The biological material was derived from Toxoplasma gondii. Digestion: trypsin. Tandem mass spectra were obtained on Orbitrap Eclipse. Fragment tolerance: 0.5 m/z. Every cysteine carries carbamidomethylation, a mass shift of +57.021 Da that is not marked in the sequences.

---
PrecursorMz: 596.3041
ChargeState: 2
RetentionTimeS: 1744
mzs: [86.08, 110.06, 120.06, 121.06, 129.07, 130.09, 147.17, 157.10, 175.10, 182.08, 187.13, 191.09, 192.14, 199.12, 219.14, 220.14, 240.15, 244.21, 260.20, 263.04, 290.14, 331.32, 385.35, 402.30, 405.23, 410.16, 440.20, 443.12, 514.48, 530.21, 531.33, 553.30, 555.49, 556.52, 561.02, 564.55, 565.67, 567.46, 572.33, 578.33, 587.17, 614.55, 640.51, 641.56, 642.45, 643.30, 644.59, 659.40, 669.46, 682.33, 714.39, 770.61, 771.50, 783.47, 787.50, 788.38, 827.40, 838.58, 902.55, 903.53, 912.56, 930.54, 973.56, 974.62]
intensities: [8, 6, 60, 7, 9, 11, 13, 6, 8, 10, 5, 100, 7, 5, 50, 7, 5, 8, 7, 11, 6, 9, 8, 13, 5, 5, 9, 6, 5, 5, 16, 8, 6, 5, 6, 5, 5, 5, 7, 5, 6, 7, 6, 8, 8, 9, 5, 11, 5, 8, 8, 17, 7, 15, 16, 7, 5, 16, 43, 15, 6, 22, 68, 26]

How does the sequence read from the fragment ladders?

Precursor (2+) at m/z 596.3041: neutral mass 1190.594 Da.

Start at 19.018 (water plus a proton) and follow the y series from the C-terminus:
y1 147.17: +128.15 = K/Q
y2 260.20: +113.03 = L/I
y3 331.32: +71.12 = A
y4 402.30: +70.98 = A
y5 531.33: +129.03 = E
y6 659.40: +128.07 = K/Q
y7 787.50: +128.10 = K/Q
y8 902.55: +115.05 = D
y9 973.56: +71.01 = A
From: last y ion; to: whole peptide (MH+); difference: 218.04 = perhaps A + F, or A + M(+15.99), or M + S (order unknown)

b fragments, read from the N-terminus, starting with one proton (1.007):
b2 219.14: +218.13 = perhaps A + F, or A + M(+15.99), or M + S (order unknown)
b3 290.14: +71.00 = A
b4 405.23: +115.09 = D

The steps fix <gap 218.13>AD(K/Q)(K/Q)EAAL(K/Q), where a mass stands for residues that they leave open. L stands for leucine or isoleucine, which have the same mass.

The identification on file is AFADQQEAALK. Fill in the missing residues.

218.13: AF, 218.106 by calculation
The whole peptide comes to 1190.593 Da, against 1190.594 measured.

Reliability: 0.99
Assignments: 86.08 (Imm-L/I); 120.06 (Imm-F); 129.07 (y1-18); 130.09 (y1-17); 147.17 (y1); 191.09 (a2); 219.14 (b2); 260.20 (y2); 290.14 (b3); 331.32 (y3); 402.30 (y4); 405.23 (b4); 531.33 (y5); 561.02 (y10^2); 643.30 (b6-18); 659.40 (y6); 787.50 (y7); 788.38 (y7 iso1); 902.55 (y8); 903.53 (y8 iso1); 973.56 (y9); 974.62 (y9 iso1)